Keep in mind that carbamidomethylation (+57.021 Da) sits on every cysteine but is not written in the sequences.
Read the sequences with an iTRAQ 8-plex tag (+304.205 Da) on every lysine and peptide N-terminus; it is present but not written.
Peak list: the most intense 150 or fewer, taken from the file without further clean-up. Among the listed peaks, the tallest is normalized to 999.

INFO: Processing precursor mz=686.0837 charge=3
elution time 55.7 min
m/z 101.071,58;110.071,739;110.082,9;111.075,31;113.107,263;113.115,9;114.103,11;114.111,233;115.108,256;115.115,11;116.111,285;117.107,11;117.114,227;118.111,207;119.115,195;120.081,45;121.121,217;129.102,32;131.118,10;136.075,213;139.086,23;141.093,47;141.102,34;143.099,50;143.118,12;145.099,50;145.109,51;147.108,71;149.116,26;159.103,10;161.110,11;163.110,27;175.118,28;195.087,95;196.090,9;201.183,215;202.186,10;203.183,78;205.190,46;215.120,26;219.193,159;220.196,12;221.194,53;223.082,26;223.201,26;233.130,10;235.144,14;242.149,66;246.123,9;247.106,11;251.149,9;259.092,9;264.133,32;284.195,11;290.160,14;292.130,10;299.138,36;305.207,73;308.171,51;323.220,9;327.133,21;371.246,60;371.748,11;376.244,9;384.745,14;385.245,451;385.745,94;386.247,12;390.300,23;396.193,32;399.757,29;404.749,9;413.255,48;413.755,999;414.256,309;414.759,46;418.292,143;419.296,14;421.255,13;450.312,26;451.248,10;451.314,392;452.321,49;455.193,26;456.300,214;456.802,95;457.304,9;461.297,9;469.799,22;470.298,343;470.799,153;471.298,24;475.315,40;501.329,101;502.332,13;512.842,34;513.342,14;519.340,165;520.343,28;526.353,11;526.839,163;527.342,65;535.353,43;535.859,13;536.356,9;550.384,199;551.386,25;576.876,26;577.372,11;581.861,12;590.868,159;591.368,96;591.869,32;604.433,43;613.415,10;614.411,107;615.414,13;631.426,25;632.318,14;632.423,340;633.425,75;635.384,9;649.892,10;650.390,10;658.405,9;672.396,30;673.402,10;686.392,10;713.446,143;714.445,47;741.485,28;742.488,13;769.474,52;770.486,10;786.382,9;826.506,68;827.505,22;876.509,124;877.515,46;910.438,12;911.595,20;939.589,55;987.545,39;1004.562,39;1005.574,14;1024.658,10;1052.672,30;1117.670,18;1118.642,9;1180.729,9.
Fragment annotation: 451.314 = y1, 550.384 = y2, 713.446 = y3, 876.509 = y4, 1004.562 = y5, 418.292 = b1, 519.340 = b2, 632.423 = b3, 769.474 = b4, 385.245 = b4++, 826.506 = b5, 413.755 = b5++, 939.589 = b6, 470.298 = b6++, 1052.672 = b7, 526.839 = b7++, 1180.729 = b8, 590.868 = b8++, 672.396 = b9++, 987.545 = y5-NH3, 501.329 = b2-H2O, 614.411 = b3-H2O, 376.244 = b4-H2O++, 404.749 = b5-H2O++, 461.297 = b6-H2O++, 581.861 = b8-H2O++, 390.300 = a1, 604.433 = a3, 741.485 = a4, 911.595 = a6, 195.087 = internal HG, 242.149 = internal LQ, 251.149 = internal LH, 264.133 = internal QY-CO, 284.195 = internal GLL, 292.130 = internal QY, 299.138 = internal YY-CO, 308.171 = internal LHG, 327.133 = internal YY, 421.255 = internal LHGL, 455.193 = internal QYY, 101.071 = imm(Q), 110.071 = imm(H), 136.075 = imm(Y), 113.107 = reporter, 113.115 = reporter, 114.103 = reporter, 114.111 = reporter, 115.108 = reporter, 115.115 = reporter, 116.111 = reporter, 117.107 = reporter, 117.114 = reporter, 118.111 = reporter, 119.115 = reporter, 121.121 = reporter, 111.075 = imm(H) isotope, 196.090 = internal HG isotope, 385.745 = b4++ isotope, 386.247 = b4++ 2nd isotope, 414.256 = b5++ isotope, 414.759 = b5++ 2nd isotope, 419.296 = b1 isotope, 452.321 = y1 isotope, 470.799 = b6++ isotope, 471.298 = b6++ 2nd isotope, 502.332 = b2-H2O isotope, 520.343 = b2 isotope, 527.342 = b7++ isotope, 551.386 = y2 isotope, 591.368 = b8++ isotope, 591.869 = b8++ 2nd isotope, 615.414 = b3-H2O isotope, 633.425 = b3 isotope, 714.445 = y3 isotope, 742.488 = a4 isotope, 827.505 = b5 isotope, 877.515 = y4 isotope, 1005.574 = y5 isotope
Candidate: LTLHGLLQYYVK
Reliability: confident, 99%
Molecular formula: C84[13C]14H158N22[15N]2O23; Calculated monoisotopic mass: 2055.2342 Da; Mass error: -2.4 ppm; Observed mass: 2055.229 Da

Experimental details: The specimen is from Prorocentrum donghaiense. Recorded for this sample: material: cells; medium: K medium in filtered seawater (30 psu); itraq mix: 19, 22, 25 and 28 °C, two biological replicates each. The protease used was trypsin. Which instrument and fragmentation? Q Exactive and HCD.